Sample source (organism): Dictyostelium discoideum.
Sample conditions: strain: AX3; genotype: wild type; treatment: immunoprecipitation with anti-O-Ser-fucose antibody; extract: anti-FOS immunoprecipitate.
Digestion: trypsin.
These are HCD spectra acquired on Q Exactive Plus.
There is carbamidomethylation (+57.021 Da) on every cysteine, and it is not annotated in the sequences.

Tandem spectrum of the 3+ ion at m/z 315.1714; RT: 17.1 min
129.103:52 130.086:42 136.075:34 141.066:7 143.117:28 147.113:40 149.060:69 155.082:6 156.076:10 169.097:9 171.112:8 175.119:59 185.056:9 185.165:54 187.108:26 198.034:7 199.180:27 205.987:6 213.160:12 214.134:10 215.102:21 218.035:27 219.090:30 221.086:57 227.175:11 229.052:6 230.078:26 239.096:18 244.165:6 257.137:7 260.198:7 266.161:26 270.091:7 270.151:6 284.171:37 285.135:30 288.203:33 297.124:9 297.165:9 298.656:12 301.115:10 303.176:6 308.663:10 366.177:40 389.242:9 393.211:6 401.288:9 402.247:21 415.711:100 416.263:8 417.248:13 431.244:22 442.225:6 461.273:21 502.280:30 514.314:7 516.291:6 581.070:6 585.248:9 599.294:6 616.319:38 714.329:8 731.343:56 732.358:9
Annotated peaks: 129.103 y1-H2O; 130.086 y1-NH3; 147.113 y1; 185.165 a2; 213.160 b2; 266.161 y2-H2O; 284.171 y2; 301.115 internal DNA; 308.663 y5++; 366.177 y6++; 415.711 y7++; 431.244 y3; 442.225 b4; 502.280 y4; 599.294 y5-NH3; 616.319 y5; 714.329 y6-NH3; 731.343 y6
Assignment: IVDNAFHK (prob. 99%)
Modifications: none
Formula: C43H66N12O12
Monoisotopic mass: 942.4923 Da
Bond coverage: 7 of 7
Measured neutral mass: 942.492 Da
Stretches of unproven order: none